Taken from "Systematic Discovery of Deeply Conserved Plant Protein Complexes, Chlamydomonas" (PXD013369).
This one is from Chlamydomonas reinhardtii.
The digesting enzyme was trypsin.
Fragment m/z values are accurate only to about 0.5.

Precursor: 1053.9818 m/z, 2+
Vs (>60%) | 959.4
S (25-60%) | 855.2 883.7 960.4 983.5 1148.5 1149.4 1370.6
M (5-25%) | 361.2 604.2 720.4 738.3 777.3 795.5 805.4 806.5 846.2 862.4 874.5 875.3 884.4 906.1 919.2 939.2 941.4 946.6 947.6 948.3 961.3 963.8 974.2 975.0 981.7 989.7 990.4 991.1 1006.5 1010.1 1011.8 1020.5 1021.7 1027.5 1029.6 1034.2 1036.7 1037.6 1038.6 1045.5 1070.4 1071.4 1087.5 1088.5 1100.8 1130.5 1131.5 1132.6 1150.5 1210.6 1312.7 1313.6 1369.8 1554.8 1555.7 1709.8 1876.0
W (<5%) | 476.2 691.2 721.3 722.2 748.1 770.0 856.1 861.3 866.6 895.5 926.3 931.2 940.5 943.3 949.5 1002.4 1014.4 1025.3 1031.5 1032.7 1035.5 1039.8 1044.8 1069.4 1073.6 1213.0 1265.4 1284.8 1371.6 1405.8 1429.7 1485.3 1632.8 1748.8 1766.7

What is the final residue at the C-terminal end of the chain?
R = arginine.

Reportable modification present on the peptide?
Negative.

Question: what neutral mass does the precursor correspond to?
Using (m/z − 1.00728) × 2, the mass is 2105.949 Da.

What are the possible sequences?
AAAGAGPGGQGPQQPGGGSGADEGR
Est. probability: 99%

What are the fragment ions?
y11 959.4, y11 iso1 960.4, b14 1148.5, y19++ 855.2, y20++ 883.7, y15 1369.8, b14-H2O 1130.5, y22++ 947.6, y10 862.4, y12 1087.5, y20-H2O++ or b12-H2O 874.5, y9 805.4, y17 1554.8, y11-H2O 941.4, b11 795.5, b13 1020.5, b10-H2O 720.4, y12-NH3 1070.4, y14 1312.7, y3 361.2, b10 738.3, y6 604.2, y17 iso1 1555.7, b11-H2O 777.3, y12-H2O 1069.4, y4 476.2, y7 691.2, y20-NH3 1748.8, b13-H2O 1002.4

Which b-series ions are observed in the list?
b10, b11, b13 and b14.

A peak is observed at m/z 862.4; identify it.
The ion y10 gives the peak at m/z 862.4; it corresponds to the last 10 residues (GGGSGADEGR), charge 1+.